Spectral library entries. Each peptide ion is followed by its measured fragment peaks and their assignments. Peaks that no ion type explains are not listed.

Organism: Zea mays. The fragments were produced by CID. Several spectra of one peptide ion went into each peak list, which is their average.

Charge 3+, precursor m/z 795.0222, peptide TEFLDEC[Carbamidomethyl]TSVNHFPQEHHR
[376.1834,6] "int FLD"
[378.1596,43] "b3"
[491.2465,8] "b4"
[650.8075,7] "y10^2"
[669.3001,17] "y16^3"
[694.3229,8] "y11^2"
[694.8218,9] "y11^2 iso1"
[718.3101,32] "y17^3"
[718.6542,21] "y17^3 iso1"
[718.9829,31] "y17^3 iso2"
[735.3070,12] "b6"
[744.8453,38] "y12^2"
[803.3706,12] "y6"
[824.8648,17] "y13^2"
[825.3661,20] "y13^2 iso1"
[889.3866,53] "y14^2"
[889.8764,22] "y14^2 iso1"
[946.8906,56] "y15^2"
[947.3917,74] "y15^2 iso1"
[1003.4410,31] "y16^2"
[1003.9312,54] "y16^2 iso1"
[1067.9703,8] "y17-H2O^2"
[1076.9659,100] "y17^2"
[1083.4105,5] "b9"
Posterior probability: 0.99

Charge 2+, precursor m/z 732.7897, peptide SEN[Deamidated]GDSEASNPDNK
[217.0791,5] "b2"
[261.1537,8] "y2"
[288.0772,5] "int N[Deamidated]GD"
[332.1063,8] "b3"
[375.1071,9] "int N[Deamidated]GDS"
[389.1246,10] "b4"
[455.2161,9] "y4-H2O"
[456.2037,10] "y4-NH3"
[473.2282,100] "y4"
[486.1390,21] "b5-H2O"
[487.1352,4] "b5-H2O iso1"
[570.2388,9] "y5-NH3"
[573.1635,10] "b6-H2O"
[587.2717,39] "y5"
[591.1800,11] "b6"
[615.7458,11] "y12-H2O^2"
[616.2383,13] "y12-H2O^2 iso1"
[624.7439,46] "y12^2"
[674.3007,54] "y6"
[689.2671,11] "y13^2"
[689.7647,14] "y13^2 iso1"
[702.2125,21] "b7-H2O"
[720.2192,24] "b7"
[721.2347,8] "b7 iso1"
[723.7756,42] "precursor-H2O^2"
[745.3361,59] "y7"
[773.2447,6] "b8-H2O"
[791.2525,14] "b8"
[860.2732,8] "b9-H2O"
[874.3752,31] "y8"
[878.2874,10] "b9"
[961.4108,35] "y9"
[974.3259,14] "b10-H2O"
[975.3147,11] "b10-NH3"
[992.3310,17] "b10"
[1076.4321,26] "y10"
[1133.4573,12] "y11"
[1204.4006,10] "b12"
[1248.4786,31] "y12"
Posterior probability: 0.99

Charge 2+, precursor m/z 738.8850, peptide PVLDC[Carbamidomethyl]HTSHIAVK
[246.1765,18] "y2"
[310.2074,19] "b3"
[317.2147,39] "y3"
[425.2324,31] "b4"
[430.2940,23] "y4"
[515.2216,21] "b9-H2O^2"
[524.2288,48] "b9^2"
[580.7712,39] "b10^2"
[585.2673,19] "b5"
[616.2891,99] "b11^2"
[632.3097,11] "y11-NH3^2"
[640.8156,100] "y11^2"
[654.3864,26] "y6"
[665.8205,69] "b12^2"
[690.3497,39] "y12^2"
[694.3272,22] "a6"
[722.3193,24] "b6"
[729.8692,45] "precursor-H2O^2"
[730.3711,46] "precursor-NH3^2"
[755.4282,39] "y7"
[823.3646,29] "b7"
[892.4901,39] "y8"
[910.3991,22] "b8"
[1019.4566,12] "a9"
[1047.4536,37] "b9"
[1052.5142,35] "y9"
[1160.5409,15] "b10"
[1167.5450,40] "y10"
[1280.6257,26] "y11"
Posterior probability: 0.99

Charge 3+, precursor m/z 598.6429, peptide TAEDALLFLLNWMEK
[407.1889,51] "y3"
[417.1561,56] "b4"
[458.2417,60] "y7-H2O^2"
[593.2710,41] "y4"
[601.2729,39] "b6"
[707.3096,61] "y5"
[820.3870,100] "y6"
[861.4226,66] "b8"
[1080.5406,61] "y8"
Posterior probability: 0.99